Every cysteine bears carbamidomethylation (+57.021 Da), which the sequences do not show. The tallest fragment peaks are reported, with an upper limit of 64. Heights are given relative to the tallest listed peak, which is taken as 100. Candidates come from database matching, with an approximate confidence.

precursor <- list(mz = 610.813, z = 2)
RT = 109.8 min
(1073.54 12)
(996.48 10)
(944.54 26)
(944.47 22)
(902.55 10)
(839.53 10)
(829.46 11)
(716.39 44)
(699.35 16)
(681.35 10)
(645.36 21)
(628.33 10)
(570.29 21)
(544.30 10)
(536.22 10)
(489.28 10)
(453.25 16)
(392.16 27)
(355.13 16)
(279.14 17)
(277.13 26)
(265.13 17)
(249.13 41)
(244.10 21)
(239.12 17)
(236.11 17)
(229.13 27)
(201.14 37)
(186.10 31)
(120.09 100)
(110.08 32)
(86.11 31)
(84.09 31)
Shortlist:
- FEDIAGVNEVK (99%)
Mods: none | Chemical formula: C54H85N13O19 | Observed mass: 1219.611 Da
Assignments: 249.13 a2; 277.13 b2; 392.16 b3; 489.28 y4; 628.33 y6-NH3; 645.36 y6; 699.35 y7-NH3; 716.39 y7; 829.46 y8; 944.47 y9; 1073.54 y10

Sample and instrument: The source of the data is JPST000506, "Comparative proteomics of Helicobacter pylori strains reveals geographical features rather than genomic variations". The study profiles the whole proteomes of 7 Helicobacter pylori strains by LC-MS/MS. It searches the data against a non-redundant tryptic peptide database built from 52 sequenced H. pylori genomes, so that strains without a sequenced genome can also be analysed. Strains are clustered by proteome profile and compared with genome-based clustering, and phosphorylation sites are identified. Experimental condition: organism: Helicobacter pylori. Proteolysis was carried out with trypsin.